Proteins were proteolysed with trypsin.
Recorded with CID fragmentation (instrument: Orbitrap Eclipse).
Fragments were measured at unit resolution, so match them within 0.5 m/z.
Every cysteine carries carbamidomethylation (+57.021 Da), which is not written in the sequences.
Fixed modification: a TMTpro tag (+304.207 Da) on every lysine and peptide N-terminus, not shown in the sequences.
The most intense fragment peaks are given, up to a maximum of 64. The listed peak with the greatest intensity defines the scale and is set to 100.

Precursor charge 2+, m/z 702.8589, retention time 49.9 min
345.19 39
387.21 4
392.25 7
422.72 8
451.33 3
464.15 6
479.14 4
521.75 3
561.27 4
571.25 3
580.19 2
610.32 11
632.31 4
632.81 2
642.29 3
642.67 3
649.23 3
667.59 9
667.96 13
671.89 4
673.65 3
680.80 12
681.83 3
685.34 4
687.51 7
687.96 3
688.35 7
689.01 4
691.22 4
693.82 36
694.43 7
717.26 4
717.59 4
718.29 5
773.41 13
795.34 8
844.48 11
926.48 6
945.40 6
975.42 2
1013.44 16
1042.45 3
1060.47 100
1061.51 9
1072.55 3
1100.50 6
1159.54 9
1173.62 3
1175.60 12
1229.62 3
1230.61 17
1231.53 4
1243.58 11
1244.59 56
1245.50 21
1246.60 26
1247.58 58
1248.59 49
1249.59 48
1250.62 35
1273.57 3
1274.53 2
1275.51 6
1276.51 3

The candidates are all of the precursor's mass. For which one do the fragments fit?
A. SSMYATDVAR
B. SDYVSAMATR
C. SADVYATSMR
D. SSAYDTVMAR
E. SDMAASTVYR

A - SSMYATDVAR.

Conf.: 0.99
Labelled peaks: 345.19 -> y(3); 392.25 -> b(1); 451.33 -> a(2); 479.14 -> b(2); 561.27 -> y(5); 610.32 -> b(3); 632.31 -> y(6); 693.82 -> parent-18^2+; 773.41 -> b(4); 795.34 -> y(7); 844.48 -> b(5); 926.48 -> y(8); 945.40 -> b(6); 1013.44 -> y(9); 1042.45 -> b(7)-18; 1060.47 -> b(7); 1061.51 -> b(7) M+1; 1159.54 -> b(8); 1230.61 -> b(9); 1231.53 -> b(9) M+1